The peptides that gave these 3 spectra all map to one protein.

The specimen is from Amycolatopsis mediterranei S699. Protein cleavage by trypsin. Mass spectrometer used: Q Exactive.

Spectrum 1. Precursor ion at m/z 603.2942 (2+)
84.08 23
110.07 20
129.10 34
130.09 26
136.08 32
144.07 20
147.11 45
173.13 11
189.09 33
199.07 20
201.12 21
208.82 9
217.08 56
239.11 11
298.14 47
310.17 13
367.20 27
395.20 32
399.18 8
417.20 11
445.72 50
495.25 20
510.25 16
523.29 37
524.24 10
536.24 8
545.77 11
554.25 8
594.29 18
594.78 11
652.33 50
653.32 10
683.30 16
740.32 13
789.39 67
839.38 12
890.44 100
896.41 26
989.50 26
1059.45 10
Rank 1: DTVTHEGVGYK
Chance of being right: 99%
Other candidates: none close
Fragment assignments: {"147.11": "y1", "310.17": "y2", "367.20": "y3", "523.29": "y5", "652.33": "y6", "789.39": "y7", "395.20": "y7^2", "890.44": "y8", "445.72": "y8^2", "989.50": "y9", "495.25": "y9^2", "545.77": "y10^2", "217.08": "b2", "417.20": "b4", "683.30": "b6", "740.32": "b7", "839.38": "b8", "896.41": "b9", "129.10": "y1-H2O", "130.09": "y1-NH3", "199.07": "b2-H2O", "298.14": "b3-H2O", "399.18": "b4-H2O", "536.24": "b5-H2O", "189.09": "a2", "594.29": "prec-H2O^2", "594.78": "prec-NH3^2", "173.13": "internal TV-CO", "201.12": "internal TV", "239.11": "internal TH", "84.08": "Imm-K-NH3", "110.07": "Imm-H", "136.08": "Imm-Y"}

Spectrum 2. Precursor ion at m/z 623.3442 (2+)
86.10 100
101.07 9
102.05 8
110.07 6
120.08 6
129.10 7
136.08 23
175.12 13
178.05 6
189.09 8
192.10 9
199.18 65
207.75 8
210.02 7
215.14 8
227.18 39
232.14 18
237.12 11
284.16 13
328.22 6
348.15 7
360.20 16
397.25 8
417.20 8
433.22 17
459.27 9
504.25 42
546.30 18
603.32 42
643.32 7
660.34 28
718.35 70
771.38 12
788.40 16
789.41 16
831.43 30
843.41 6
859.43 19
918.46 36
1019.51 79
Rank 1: LLTSLDVASNGR
Chance of being right: 99%
Other candidates: none close
Fragment assignments: {"175.12": "y1", "232.14": "y2", "433.22": "y4", "504.25": "y5", "603.32": "y6", "718.35": "y7", "831.43": "y8", "918.46": "y9", "1019.51": "y10", "227.18": "b2", "328.22": "b3", "397.25": "b4-H2O", "199.18": "a2", "189.09": "internal TS", "215.14": "internal LT", "417.20": "internal TSLD", "86.10": "Imm-L/I"}
Looks chimeric with: YTTALGSAELAQNSVQGR/3 at m/z 622.65, with y3 360.20, y4 459.27, y5 546.30, y6 660.34, y7 788.40

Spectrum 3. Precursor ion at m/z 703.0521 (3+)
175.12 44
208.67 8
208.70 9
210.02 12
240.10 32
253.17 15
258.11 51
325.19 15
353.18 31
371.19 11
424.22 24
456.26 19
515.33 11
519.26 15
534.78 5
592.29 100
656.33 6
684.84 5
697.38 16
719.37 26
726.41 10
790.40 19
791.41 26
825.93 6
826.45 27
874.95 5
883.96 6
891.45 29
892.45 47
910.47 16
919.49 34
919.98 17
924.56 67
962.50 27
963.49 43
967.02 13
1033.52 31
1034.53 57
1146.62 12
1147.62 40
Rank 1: LRADAEQAGRDPQALGVALR
Chance of being right: 99%
Other candidates: none close
Fragment assignments: {"175.12": "y1", "515.33": "y5", "924.56": "y9", "726.41": "y14^2", "826.45": "y16^2", "883.96": "y17^2", "919.49": "y18^2", "456.26": "b4", "656.33": "b6", "534.78": "b10^2", "592.29": "b11^2", "874.95": "b17^2", "910.47": "b18^2", "967.02": "b19^2", "253.17": "b2-NH3", "697.38": "prec-NH3^3"}
Looks chimeric with: EQIAATASISAADR/2 at m/z 702.36, with b2 258.11, b3 371.19, y5 519.26, y7 719.37, y8 790.40, y9 891.45, y11 1033.52, y12 1146.62

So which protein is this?
Monooxygenase (RAM_07135, A0A9R0NSQ1).

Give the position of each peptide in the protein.
LLTSLDVASNGR (101-112), DTVTHEGVGYK (154-164), LRADAEQAGRDPQALGVALR (222-241).

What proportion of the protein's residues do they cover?
That is 43 of 297 residues, so 14%.